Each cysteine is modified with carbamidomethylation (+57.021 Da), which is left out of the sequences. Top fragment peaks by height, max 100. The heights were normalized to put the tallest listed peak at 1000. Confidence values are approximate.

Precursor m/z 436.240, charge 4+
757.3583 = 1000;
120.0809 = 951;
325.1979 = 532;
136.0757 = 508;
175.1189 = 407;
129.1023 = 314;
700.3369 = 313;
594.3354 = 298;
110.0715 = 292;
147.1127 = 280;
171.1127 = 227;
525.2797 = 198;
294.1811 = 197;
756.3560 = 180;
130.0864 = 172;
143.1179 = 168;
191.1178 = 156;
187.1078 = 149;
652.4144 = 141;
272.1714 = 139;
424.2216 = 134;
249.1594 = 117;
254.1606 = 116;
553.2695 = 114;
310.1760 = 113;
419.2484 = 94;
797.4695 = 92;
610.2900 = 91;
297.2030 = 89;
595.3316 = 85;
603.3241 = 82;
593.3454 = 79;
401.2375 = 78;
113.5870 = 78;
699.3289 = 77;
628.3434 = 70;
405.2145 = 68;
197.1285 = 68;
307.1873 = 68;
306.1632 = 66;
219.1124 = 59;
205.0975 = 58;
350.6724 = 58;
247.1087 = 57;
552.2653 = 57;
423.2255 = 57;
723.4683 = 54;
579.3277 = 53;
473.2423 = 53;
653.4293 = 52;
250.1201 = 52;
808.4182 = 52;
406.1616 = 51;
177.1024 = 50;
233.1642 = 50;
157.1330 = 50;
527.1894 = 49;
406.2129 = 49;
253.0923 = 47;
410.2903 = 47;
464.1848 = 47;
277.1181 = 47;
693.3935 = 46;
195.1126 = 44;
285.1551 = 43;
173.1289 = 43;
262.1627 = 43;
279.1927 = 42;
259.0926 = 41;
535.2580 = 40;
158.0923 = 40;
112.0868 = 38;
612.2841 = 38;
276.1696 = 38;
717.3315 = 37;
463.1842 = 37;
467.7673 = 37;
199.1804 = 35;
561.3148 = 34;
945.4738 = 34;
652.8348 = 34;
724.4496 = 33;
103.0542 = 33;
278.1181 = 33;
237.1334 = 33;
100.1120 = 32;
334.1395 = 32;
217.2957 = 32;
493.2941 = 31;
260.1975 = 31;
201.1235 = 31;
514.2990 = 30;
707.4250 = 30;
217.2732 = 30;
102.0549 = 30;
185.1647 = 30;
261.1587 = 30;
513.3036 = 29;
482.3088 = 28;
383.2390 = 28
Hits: {"RPAILT[Dehydrated]YHDVGLNYK": "tentative, 60%"}
Measured neutral mass: 1740.931 Da
Peak annotations:
110.0715: imm. H
112.0868: imm. R-NH3
129.1023: y1-H2O
130.0864: y1-NH3
136.0757: imm. Y
147.1127: y1
237.1334: b2-NH3
254.1606: b2
285.1551: internal GLN
297.2030: a3
307.1873: b3-H2O
310.1760: y2
325.1979: b3
424.2216: y3
467.7673: b8 2+
473.2423: y8 2+
525.2797: b9 2+
603.3241: b11 2+
652.8348: y11 2+
693.3935: y6
797.4695: b7
808.4182: y7
945.4738: y8

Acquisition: Sample: Homo sapiens. The protease here was trypsin. Mass spectrometer: Q Exactive HF. Fragmentation method: HCD.